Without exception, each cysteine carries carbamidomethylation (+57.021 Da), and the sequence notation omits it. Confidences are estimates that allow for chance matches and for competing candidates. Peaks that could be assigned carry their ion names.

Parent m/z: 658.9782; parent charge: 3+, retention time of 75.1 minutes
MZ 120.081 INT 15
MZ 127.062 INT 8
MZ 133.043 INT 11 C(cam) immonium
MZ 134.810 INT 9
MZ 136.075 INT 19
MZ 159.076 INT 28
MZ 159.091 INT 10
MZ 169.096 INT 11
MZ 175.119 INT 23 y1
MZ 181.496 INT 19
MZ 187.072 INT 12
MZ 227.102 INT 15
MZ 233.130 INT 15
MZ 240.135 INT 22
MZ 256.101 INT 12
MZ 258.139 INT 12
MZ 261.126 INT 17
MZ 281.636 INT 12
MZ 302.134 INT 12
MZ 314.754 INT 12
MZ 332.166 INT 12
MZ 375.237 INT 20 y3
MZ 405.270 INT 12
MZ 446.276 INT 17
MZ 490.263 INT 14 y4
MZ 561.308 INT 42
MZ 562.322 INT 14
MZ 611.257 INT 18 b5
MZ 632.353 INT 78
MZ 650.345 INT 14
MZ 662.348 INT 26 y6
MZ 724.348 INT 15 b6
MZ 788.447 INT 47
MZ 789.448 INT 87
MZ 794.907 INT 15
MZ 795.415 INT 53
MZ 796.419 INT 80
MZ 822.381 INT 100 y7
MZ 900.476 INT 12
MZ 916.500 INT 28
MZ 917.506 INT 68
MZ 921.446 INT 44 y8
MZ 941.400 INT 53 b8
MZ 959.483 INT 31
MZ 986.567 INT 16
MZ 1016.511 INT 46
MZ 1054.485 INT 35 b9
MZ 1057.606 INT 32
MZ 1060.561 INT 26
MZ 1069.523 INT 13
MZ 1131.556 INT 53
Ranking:
1. VHVCDICGLVCTADLSR (very high)
Mods: only the fixed ones; Calculated mass: 1973.9121 Da; Precursor mass error: +0.3 ppm; Share of listed intensity explained: 25%; Bond coverage: 9 of 16; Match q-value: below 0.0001; From protein: DNA-directed RNA polymerase subunit beta (TGME49_258210, A0A125YPG6); Species: Toxoplasma gondii; Observed mass: 1973.913 Da; Order not fixed by the main ion series: V1-D5, C7-G8, T12-A13, L15-S16

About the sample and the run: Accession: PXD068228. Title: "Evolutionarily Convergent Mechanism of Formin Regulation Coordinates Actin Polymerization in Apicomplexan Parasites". Source organism: Toxoplasma gondii ME49. Sample details: strain: ME49; extract: in-gel tryptic digest. Cleavage enzyme: trypsin. Run on Orbitrap Eclipse.